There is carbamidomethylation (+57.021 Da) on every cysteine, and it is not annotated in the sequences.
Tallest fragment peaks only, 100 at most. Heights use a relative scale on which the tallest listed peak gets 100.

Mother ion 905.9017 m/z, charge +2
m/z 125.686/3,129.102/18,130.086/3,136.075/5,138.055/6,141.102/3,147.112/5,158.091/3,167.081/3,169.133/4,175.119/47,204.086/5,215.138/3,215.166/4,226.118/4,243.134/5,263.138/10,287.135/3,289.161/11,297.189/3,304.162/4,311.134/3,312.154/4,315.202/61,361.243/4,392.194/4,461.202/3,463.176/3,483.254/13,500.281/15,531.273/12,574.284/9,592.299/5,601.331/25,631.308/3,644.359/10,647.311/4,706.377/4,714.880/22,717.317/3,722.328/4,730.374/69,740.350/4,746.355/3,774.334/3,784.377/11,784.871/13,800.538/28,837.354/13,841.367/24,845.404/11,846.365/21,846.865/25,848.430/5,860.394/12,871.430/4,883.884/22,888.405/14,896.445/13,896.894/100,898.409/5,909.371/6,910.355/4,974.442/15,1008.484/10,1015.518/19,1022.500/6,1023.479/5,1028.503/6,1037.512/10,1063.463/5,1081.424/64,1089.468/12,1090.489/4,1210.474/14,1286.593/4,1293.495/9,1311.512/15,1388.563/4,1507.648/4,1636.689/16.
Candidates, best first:
#1 ELYCRDEDETPVER (confidence 0.99)
Elemental formula: C74H115N21O30S | Precursor mass error: +2.7 ppm | Bonds covered: 9 of 13 | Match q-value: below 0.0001 | From protein: Dynactin subunit 2 (100122883, A0A7M7PW04) | Order not fixed by the main ion series: E1-L2, Y3-R5, P11-V12
Matched peaks:
Y immonium: 136.075
y1-NH3: 158.091
y1: 175.119
a2: 215.138
b2: 243.134
y2-NH3: 287.135
y2: 304.162
y4-NH3: 483.254
y4: 500.281
y5: 601.331
b5: 722.328
y6: 730.374
b6: 837.354
y7: 845.404
p-H2O++: 896.894
y8: 974.442
b8: 1081.424
y9: 1089.468
b9: 1210.474
b10-H2O: 1293.495
b10: 1311.512
y11-NH3: 1388.563
b12: 1507.648
b13: 1636.689

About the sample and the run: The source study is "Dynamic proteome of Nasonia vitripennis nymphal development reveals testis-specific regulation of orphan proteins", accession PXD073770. Organism: Nasonia vitripennis. The digestion used trypsin. The experiment used Q Exactive HF as its mass spectrometer.